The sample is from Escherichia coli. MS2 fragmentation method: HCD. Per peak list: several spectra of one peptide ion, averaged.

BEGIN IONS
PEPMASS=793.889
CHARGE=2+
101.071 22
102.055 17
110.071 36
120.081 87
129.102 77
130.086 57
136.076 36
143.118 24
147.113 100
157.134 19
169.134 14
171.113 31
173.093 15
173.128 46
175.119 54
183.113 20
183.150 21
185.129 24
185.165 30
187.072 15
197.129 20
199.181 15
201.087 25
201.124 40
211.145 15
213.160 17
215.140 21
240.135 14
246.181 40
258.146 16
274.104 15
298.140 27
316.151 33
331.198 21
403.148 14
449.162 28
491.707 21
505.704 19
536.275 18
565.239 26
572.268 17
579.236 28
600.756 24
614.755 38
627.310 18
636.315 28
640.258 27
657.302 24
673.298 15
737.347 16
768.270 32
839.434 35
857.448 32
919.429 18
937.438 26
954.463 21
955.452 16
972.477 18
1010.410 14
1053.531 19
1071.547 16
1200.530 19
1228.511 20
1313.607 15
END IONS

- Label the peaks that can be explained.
  m/z 147.11: y1
m/z 246.18: y2
m/z 857.45: y7
m/z 972.48: y8
m/z 1071.55: y9
m/z 536.28: y9²⁺
m/z 636.32: y11²⁺
m/z 737.35: y13²⁺
m/z 201.12: b2
m/z 316.15: b3
m/z 1010.41: b9
m/z 1228.51: b11
m/z 129.10: y1-H2O
m/z 130.09: y1-NH3
m/z 839.43: y7-H2O
m/z 954.46: y8-H2O
m/z 955.45: y8-NH3
m/z 1053.53: y9-H2O
m/z 627.31: y11-H2O²⁺
m/z 183.11: b2-H2O
m/z 298.14: b3-H2O
m/z 173.13: a2
m/z 1200.53: a11
m/z 157.13: internal AL-CO
m/z 173.09: internal AE-CO
m/z 185.13: internal AL
m/z 185.17: internal LV-CO
m/z 187.07: internal DA
m/z 201.09: internal AE
m/z 213.16: internal LV
m/z 274.10: internal SDA
m/z 403.15: internal SDAE
m/z 102.06: immonium E
m/z 120.08: immonium F

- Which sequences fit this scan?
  {"LSDAEVDELFALVK plus a potassium ion in place of a proton (+37.956 Da), site not determined": "99%"}

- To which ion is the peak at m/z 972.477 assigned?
  The peak at m/z 972.477 belongs to y8, i.e. the last 8 residues (DELFALVK), charge 1+.

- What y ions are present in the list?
  y1, y2, y7, y8, y9, y11 and y13.

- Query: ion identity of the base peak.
  Identity of m/z 147.113: y1 - the last residue (K), charge 1+.

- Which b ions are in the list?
  b2, b3, b9 and b11.